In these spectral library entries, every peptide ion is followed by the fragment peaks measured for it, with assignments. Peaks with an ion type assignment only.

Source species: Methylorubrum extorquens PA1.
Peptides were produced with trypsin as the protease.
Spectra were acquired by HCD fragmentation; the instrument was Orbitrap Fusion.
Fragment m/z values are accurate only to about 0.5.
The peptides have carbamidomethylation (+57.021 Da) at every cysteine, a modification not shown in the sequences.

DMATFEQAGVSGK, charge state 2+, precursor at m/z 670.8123
219.15 | 100 (a2)
247.05 | 80 (b2)
922.51 | 76 (y9)
291.21 | 69 (y3)
775.48 | 61 (y8)
318.16 | 40 (b3)
447.30 | 38 (y5)
518.33 | 38 (y6)
401.25 | 38 (b4-H2O)
1094.67 | 36 (y11)
1023.59 | 35 (y10)
646.42 | 25 (y7)
757.41 | 19 (y8-H2O)
419.21 | 18 (b4)
923.59 | 18 (y9 iso1)
391.18 | 16 (a4)
629.40 | 14 (y7-NH3)
129.14 | 14 (y1-H2O)
548.23 | 14 (b5-H2O)
204.22 | 12 (y2)
776.32 | 12 (y8 iso1)
661.80 | 10 (precursor-H2O^2+)
429.30 | 10 (y5-H2O)
120.25 | 10 (immonium F)
147.17 | 9 (y1)
1095.70 | 8 (y11 iso1)
229.10 | 8 (b2-H2O)
677.22 | 7 (b6-H2O)
448.30 | 7 (y5 iso1)
1024.78 | 7 (y10 iso1)
Est. probability: 99%